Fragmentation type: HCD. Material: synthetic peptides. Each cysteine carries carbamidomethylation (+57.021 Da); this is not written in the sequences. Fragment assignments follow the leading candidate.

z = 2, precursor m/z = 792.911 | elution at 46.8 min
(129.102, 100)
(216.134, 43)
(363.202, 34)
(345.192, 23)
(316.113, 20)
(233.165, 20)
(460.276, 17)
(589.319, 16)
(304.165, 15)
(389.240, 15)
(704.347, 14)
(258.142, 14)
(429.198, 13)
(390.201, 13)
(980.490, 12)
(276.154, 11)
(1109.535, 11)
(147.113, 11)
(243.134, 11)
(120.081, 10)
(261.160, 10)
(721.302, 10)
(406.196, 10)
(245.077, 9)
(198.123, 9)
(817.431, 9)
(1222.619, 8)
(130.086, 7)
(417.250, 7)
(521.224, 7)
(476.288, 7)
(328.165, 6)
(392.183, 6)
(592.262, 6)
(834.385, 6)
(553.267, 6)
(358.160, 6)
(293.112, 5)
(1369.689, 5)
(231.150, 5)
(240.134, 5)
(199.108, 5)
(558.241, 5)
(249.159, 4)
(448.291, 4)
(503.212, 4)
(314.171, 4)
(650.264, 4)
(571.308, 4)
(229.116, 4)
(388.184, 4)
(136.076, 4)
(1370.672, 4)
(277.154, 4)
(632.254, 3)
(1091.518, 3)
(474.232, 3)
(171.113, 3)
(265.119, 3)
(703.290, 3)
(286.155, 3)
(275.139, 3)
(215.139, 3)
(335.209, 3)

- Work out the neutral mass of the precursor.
  It comes to 1583.807 Da, via (m/z − 1.00728) × 2.

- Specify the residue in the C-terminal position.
  It is lysine (K).

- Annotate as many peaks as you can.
  y1: 147.11
y2: 276.15
y3: 389.24
y4: 460.28
y5: 589.32
y6: 704.35
y7: 817.43
y8: 980.49
y9: 1109.54
y10: 1222.62
y11: 1369.69
b2: 216.13
b3: 363.20
b4: 476.29
y1-H2O: 129.10
y1-NH3: 130.09
y2-H2O: 258.14
y5-H2O: 571.31
y9-H2O: 1091.52
b2-H2O: 198.12
b2-NH3: 199.11
b3-H2O: 345.19
a3: 335.21
a4: 448.29
internal-IE-CO: 215.14
internal-ID: 229.12
internal-FI-CO: 233.17
internal-IE: 243.13
internal-DE: 245.08
internal-YI-CO: 249.16
internal-FI: 261.16
internal-EY-CO: 265.12
internal-YI: 277.15
internal-EY: 293.11
internal-EAL: 314.17
internal-DEA: 316.11
internal-IDE: 358.16
internal-IEY-H2O: 388.18
internal-FIE: 390.20
internal-YID: 392.18
internal-IEY: 406.20
internal-IDEA: 429.20
internal-EYID: 521.22
internal-FIEY: 553.27
immonium F: 120.08
immonium Y: 136.08

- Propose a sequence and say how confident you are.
  SKFIEYIDEALEK
Est. probability: 99%
Next best: -